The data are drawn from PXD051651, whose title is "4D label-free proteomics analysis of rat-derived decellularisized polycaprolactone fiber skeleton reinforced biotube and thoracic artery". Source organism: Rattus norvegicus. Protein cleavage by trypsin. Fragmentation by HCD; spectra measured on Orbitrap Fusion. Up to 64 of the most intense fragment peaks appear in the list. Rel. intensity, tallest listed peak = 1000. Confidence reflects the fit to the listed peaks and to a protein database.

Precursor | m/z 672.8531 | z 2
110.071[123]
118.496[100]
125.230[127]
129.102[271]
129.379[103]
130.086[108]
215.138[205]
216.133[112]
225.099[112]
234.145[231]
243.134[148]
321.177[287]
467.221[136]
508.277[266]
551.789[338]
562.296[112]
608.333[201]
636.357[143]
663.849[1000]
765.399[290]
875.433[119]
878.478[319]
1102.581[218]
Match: ELSHLETTISSK [secure]
Mods: none | Molecular formula: C57H97N15O22 | Calculated monoisotopic mass: 1343.6933 Da | Precursor error: -1.2 ppm | Matched intensity: 91% | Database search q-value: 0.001 | Protein match: Tyrosine-protein phosphatase non-receptor type substrate 1 (Sirpa, P97710) | Organism: Rattus norvegicus
Identified fragments:
- prec-H2O^2, 663.849
- y10^2, 551.789
- y8, 878.478
- y7, 765.399
- y3, 321.177
- y1-H2O, 129.102
- y9^2, 508.277
- y2, 234.145
- y10, 1102.581
- a2, 215.138
- y11^2, 608.333
- b2, 243.134
- y6, 636.357
- b4, 467.221
- imm H, 110.071
- int(SH), 225.099
- b5-H2O, 562.296
- y2-H2O, 216.133
- y1-NH3, 130.086